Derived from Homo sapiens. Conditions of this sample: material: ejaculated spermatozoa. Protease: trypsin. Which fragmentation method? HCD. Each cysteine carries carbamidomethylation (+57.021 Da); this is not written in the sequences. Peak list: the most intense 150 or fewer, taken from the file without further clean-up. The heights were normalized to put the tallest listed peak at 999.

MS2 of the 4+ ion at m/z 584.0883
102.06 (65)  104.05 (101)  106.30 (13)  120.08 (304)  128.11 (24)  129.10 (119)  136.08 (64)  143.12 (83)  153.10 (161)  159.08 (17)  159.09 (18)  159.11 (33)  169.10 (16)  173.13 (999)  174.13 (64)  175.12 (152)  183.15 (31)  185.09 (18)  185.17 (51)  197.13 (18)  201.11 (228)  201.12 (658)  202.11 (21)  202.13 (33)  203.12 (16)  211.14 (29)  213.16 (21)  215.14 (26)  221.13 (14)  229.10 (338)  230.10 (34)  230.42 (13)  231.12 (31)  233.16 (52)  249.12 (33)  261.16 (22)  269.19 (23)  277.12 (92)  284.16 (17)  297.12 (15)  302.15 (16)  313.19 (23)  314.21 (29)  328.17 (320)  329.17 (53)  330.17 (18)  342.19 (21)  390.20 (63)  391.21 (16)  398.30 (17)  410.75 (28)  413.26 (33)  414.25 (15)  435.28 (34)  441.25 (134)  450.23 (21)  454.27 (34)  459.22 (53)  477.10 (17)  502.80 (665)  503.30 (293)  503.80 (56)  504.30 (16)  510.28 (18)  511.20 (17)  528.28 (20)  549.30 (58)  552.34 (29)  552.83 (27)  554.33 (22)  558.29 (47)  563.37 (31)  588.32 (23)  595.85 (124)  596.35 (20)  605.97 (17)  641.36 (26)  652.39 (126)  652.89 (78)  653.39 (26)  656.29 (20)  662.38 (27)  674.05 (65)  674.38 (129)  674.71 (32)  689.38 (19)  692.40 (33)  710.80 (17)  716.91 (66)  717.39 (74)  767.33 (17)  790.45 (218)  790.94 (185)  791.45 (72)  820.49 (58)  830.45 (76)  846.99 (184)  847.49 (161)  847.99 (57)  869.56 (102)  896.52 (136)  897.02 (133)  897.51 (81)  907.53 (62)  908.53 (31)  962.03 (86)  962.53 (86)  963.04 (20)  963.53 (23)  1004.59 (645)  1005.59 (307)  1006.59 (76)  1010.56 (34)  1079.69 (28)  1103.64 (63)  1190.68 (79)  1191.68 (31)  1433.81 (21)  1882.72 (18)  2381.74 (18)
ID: SIIPMVIFELSVPSKEIFKR
ID confidence: 99%
Modifications: none
Formula: C110H181N25O28S
Monoisotopic mass: 2332.3229 Da
Precursor error: +0.5 ppm
Source protein: Adenylate kinase 9 (AK9, Q5TCS8)
Location: 1514-1533
Species: Homo sapiens
Precursor neutral mass: 2332.324 Da
Peak assignments: E immonium 102.06 | M immonium 104.05 | F immonium 120.08 | a2 173.13 | a2 iso1 174.13 | y1 175.12 | IP-CO internal 183.15 | PS internal 185.09 | VI-CO internal 185.17 | VP internal 197.13 | PM-CO internal 201.11 | b2 201.12 | PM-CO internal iso1 202.11 | b2 iso1 202.13 | MV-CO internal 203.12 | IP internal 211.14 | VI internal 213.16 | PM internal 229.10 | PM internal iso1 230.10 | MV internal 231.12 | IF-CO internal 233.16 | FE-CO internal 249.12 | IF internal 261.16 | FE internal 277.12 | SVP internal 284.16 | PSK internal 313.19 | b3 314.21 | PMV internal 328.17 | PMV internal iso1 329.17 | ELS internal 330.17 | IPM internal 342.19 | IFE internal 390.20 | IFE internal iso1 391.21 | y6^2 410.75 | IPMV internal 441.25 | y7^2 454.27 | y8^2 502.80 | y8^2 iso1 503.30 | y8^2 iso2 503.80 | y8^2 iso3 504.30 | y9^2 552.34 | y9^2 iso1 552.83 | y4 563.37 | PMVIF internal 588.32 | y10^2 595.85 | y10^2 iso1 596.35 | b6 641.36 | y11^2 652.39 | y17^3 674.05 | y5-H2O 674.38 | y5 692.40 | y12^2 716.91 | y13^2 790.45 | y13^2 iso1 790.94 | y13^2 iso2 791.45 | y6 820.49 | y14^2 846.99 | y14^2 iso1 847.49 | y14^2 iso2 847.99 | y15^2 896.52 | y15^2 iso1 897.02 | y7 907.53 | y7 iso1 908.53 | y16^2 962.03 | y16^2 iso1 962.53 | y8 1004.59 | y8 iso1 1005.59 | y8 iso2 1006.59 | y17^2 1010.56 | y9 1103.64 | y10 1190.68 | y10 iso1 1191.68